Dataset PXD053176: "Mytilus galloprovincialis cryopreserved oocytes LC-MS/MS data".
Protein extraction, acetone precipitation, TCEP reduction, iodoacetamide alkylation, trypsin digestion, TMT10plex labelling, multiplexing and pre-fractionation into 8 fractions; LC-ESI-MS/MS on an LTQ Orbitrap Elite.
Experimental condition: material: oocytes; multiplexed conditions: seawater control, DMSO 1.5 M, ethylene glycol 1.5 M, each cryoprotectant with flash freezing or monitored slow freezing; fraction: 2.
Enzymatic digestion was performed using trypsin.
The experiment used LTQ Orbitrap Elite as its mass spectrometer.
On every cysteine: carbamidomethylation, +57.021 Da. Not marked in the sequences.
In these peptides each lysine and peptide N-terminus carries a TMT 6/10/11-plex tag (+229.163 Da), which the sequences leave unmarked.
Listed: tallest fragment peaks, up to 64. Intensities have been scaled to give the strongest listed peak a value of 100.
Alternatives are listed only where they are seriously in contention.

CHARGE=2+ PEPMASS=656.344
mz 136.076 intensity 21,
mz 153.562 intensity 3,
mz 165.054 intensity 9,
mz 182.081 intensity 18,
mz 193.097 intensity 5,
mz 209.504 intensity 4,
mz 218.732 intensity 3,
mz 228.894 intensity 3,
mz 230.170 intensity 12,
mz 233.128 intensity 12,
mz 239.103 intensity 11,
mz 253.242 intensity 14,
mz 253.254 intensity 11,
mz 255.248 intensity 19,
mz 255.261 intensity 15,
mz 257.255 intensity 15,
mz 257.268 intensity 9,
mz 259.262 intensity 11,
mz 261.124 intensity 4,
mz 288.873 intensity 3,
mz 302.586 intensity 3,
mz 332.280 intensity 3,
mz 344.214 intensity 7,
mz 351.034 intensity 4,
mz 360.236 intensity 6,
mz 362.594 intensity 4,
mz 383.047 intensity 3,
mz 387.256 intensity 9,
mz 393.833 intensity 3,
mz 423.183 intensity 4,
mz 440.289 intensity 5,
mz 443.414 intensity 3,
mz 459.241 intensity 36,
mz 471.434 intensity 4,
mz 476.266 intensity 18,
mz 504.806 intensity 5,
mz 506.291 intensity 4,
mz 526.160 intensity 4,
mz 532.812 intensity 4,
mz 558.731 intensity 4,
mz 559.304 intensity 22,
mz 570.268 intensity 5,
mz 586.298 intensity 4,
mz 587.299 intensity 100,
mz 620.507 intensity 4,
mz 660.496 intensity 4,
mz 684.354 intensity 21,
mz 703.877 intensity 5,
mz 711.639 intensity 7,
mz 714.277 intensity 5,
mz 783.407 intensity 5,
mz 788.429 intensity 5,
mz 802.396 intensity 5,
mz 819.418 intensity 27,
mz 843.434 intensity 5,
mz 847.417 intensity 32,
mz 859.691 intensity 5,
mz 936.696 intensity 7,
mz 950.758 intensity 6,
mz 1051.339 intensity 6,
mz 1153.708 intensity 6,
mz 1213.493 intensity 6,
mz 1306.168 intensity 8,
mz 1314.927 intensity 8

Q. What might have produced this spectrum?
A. NDQPYILGY
Est. probability: 99%

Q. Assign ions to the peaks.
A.
- imm Y, 136.076
- y1, 182.081
- intact tag, 230.170
- int PY-CO, 233.128
- y2, 239.103
- int PY, 261.124
- b1, 344.214
- b2, 459.241
- a3, 559.304
- b3-NH3, 570.268
- b3, 587.299
- b4, 684.354
- a5, 819.418
- b5, 847.417

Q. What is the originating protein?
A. C1q domain-containing protein (AM593_10672, A0A3L5TQP6), residues 124 to 132 (not unique: other genes encoding it, 4).

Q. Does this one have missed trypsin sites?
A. The peptide contains none.

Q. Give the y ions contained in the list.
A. y1 and y2.